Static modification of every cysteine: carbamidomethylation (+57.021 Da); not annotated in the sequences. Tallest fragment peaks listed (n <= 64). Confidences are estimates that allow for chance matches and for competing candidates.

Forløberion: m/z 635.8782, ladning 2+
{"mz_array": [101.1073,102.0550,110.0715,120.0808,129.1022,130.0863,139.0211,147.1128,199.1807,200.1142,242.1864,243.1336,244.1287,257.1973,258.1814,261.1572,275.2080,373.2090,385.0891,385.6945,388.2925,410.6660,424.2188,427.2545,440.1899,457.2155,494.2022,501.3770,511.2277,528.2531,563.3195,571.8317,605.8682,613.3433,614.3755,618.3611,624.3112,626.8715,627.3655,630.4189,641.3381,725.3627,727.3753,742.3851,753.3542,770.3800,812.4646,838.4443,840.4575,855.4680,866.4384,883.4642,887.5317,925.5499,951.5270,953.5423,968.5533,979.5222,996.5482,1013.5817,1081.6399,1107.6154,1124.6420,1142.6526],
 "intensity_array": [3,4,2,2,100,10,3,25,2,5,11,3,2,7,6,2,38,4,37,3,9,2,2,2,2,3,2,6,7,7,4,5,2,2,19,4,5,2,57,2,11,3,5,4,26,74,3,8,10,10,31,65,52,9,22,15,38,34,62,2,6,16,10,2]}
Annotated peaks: [(101.1073, "immonium K"), (102.0550, "immonium E"), (129.1022, "y1-H2O+"), (130.0863, "y1-NH3+"), (147.1128, "y1+"), (242.1864, "int(IK)"), (243.1336, "int(EL)"), (257.1973, "y2-H2O+"), (258.1814, "y2-NH3+"), (275.2080, "y2+"), (388.2925, "y3+"), (501.3770, "y4+"), (528.2531, "b5+"), (626.8715, "parent-H2O++"), (627.3655, "parent-NH3++"), (742.3851, "a7+"), (770.3800, "b7+"), (855.4680, "a8+"), (883.4642, "b8+"), (968.5533, "a9+"), (996.5482, "b9+"), (1107.6154, "b10-NH3+"), (1124.6420, "b10+")]
Best match: (ac)-IGDISELIIKK
Est. probability: 85%
Close rivals: none close
Mods: acetylation on the N-terminus | Calculated monoisotopic mass: 1269.7544 Da | Precursor error: -9.9 ppm | Precursor neutral mass: 1269.742 Da | Residues whose order the peaks leave open: I1-S5, E6-L7

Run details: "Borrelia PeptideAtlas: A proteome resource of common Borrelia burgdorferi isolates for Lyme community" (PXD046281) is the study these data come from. The analysed material came from Borreliella burgdorferi. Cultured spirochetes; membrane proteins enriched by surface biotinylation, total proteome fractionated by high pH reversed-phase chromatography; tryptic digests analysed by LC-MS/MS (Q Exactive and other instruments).